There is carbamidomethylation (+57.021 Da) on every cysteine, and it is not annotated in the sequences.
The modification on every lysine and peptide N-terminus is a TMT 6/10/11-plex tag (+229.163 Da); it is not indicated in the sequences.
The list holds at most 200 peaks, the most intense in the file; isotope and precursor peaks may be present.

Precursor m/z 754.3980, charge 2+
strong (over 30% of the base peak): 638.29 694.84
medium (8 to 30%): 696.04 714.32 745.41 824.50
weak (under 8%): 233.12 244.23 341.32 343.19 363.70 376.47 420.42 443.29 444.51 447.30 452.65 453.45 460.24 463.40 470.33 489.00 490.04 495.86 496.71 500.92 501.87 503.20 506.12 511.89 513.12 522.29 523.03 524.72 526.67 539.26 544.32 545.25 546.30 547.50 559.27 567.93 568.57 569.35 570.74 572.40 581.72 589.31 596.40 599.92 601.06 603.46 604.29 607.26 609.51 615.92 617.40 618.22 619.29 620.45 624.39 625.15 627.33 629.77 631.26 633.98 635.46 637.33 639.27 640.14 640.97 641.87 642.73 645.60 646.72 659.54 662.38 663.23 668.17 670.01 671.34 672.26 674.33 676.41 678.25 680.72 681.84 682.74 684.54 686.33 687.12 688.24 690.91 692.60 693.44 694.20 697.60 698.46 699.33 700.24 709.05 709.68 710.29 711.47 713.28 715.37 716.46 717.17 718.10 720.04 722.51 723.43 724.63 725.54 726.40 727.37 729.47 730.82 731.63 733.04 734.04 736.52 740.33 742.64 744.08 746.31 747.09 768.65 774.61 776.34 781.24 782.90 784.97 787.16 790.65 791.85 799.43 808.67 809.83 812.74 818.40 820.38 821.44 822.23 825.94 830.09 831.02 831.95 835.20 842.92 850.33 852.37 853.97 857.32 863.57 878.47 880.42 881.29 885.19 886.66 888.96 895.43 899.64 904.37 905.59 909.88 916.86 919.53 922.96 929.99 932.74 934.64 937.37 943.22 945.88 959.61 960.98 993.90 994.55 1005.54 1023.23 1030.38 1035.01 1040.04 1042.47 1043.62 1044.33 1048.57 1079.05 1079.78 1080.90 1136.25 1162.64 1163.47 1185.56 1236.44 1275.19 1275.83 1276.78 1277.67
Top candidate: TLCSEVENLIT (90%)
Mods: only the fixed ones | Chemical formula: C61[13C]4H111N14[15N]O23S | Monoisotopic mass: 1506.7803 Da | Intensity explained: 6% | Peptide ends: one end was not made by the enzyme | Residues the ladder does not order: T1-V6, E7-N8, I10-T11
Ion assignments:
745.41: p-18(2+)
1275.83: b9
919.53: b6
1162.64: b8
1163.47: b8 13C
1276.78: b9 13C

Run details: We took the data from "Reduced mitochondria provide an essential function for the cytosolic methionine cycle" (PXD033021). The sample derives from Paratrimastix pyriformis. Sample conditions: material: cells; tmt channels: differential centrifugation subcellular fractions (LOPIT). The digestion used trypsin. Run on Orbitrap Fusion, fragmented with CID. Low-resolution MS/MS; allow 0.5 m/z on fragment masses.